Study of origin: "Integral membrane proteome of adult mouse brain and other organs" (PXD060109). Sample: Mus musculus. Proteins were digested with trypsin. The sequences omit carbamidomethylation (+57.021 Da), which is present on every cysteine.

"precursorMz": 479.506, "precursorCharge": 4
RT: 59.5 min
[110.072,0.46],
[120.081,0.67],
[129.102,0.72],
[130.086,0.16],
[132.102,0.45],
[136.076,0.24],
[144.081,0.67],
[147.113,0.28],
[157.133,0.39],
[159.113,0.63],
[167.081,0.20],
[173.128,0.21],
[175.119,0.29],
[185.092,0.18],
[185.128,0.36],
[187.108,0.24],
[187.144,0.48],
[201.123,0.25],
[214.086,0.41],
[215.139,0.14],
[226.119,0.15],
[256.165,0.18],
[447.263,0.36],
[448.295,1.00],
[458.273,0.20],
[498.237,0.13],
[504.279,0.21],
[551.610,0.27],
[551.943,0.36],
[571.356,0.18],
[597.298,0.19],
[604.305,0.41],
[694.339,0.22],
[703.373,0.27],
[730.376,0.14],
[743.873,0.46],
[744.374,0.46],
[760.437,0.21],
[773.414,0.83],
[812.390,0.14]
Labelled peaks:
- y1 +L, 132.10
- y7, 760.44
- b5, 597.30
- b7 +SQ, 812.39
- b13++, 743.87
- a2, 201.12
- imm(H), 110.07
- b13++ M+1, 744.37
Ranking:
#1 VERPDSQTNKPPHPSLL [90%]
Mods: none; Chemical formula: C83H135N25O27; Cleavages seen: 5 of 16; Protein: ATPase family AAA domain-containing protein 3A (Atad3a, Q925I1); Observed mass: 1913.995 Da; Termini: one end was not made by the enzyme; Stretches of unproven order: V1-D5, S6-Q7, T8-K10, P11-H13, P14-L16